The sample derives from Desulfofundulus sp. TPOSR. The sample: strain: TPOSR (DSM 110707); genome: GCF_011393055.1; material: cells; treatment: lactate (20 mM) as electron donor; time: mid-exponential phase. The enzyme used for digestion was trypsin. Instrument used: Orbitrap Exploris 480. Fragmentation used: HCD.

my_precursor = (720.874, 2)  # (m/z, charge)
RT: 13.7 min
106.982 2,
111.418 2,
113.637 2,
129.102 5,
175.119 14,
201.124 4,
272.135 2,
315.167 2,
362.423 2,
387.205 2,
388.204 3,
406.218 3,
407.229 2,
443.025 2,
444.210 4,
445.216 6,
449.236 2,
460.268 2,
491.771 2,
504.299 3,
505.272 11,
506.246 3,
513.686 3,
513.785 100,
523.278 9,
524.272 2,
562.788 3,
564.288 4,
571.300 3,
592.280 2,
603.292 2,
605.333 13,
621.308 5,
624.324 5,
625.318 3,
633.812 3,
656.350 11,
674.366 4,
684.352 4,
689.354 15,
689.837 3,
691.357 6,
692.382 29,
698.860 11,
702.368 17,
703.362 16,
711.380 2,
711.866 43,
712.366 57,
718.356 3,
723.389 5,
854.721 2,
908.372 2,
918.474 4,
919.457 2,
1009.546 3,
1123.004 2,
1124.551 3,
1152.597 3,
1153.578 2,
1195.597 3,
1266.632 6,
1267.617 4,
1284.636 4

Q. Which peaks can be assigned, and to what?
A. [(175.119, "y1+"), (201.124, "a2+"), (272.135, "y2-NH3+"), (504.299, "int(FRVT)"), (505.272, "y8-NH3++"), (506.246, "y4-NH3+"), (513.785, "y8++"), (523.278, "y4+"), (562.788, "y9-NH3++"), (571.300, "y9++"), (624.324, "y5+"), (633.812, "b11++"), (656.350, "y11++"), (711.866, "parent-H2O++"), (712.366, "parent-NH3++"), (718.356, "b6+"), (723.389, "y6+"), (918.474, "b8+"), (1009.546, "y8-NH3+"), (1124.551, "y9-NH3+"), (1152.597, "b10+"), (1195.597, "y10-NH3+"), (1266.632, "b11+")]

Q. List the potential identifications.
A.
1) EVADFRVTPHNR [99%]